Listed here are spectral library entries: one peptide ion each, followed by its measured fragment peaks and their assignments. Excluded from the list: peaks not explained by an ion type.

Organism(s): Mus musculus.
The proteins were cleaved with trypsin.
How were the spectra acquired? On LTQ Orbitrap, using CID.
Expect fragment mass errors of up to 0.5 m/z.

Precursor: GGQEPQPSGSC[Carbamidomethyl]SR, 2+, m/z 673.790
226.07 2 b3-17
243.03 3 b3
354.10 2 b4-18
355.14 3 b4-17
372.22 13 b4
422.20 4 y3
488.22 21 y9^2
509.18 3 y4
552.82 2 y10^2
566.26 9 y5
579.35 4 b6-18
580.32 5 b6-17
597.21 23 b6
653.26 3 y6
732.45 4 y7-18
750.27 83 y7
751.41 6 y7 M+1
781.47 3 b8
975.47 100 y9
976.38 8 y9 M+1
1104.51 6 y10
Match probability: 99%